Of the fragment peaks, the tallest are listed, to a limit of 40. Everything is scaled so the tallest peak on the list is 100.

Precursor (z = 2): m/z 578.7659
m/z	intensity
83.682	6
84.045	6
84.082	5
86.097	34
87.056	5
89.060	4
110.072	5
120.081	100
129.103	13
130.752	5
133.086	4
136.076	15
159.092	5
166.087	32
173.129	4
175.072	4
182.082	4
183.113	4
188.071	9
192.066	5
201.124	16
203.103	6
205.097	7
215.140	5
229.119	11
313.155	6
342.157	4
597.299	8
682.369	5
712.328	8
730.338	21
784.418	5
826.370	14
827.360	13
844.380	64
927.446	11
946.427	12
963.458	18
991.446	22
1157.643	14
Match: EERSLDNFF
Certainty: 90%
Other possibilities: none
Modified residues: none; Molecular formula: C51H73N13O18; Calculated mass: 1155.5197 Da; Precursor mass error: -2.1 ppm; Matched intensity: 72%; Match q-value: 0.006; From protein: Protein CDV3 homolog (CDV3, Q9UKY7); Protein's organism: Homo sapiens; Measured neutral mass: 1155.517 Da
Ion assignments:
immonium E-18: 84.045
immonium L/I: 86.097
immonium N: 87.056
immonium F: 120.081
y1: 166.087
int. SL-28: 173.129
int. SL-18: 183.113
int. SL: 201.124
int. LD: 229.119
y2: 313.155
b5-18: 597.299
b6-18: 712.328
b6: 730.338
b7-18: 826.370
b7-17: 827.360
b7: 844.380
a8: 963.458
b8: 991.446

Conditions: The sample was obtained from Homo sapiens. Sample conditions: material: xenograft tumor from NSG mouse; clinical group: acute myeloid leukemia; extract: MHC class I peptides. Peptides analyzed as is, no protease digest. MS/MS acquired on Q Exactive HF.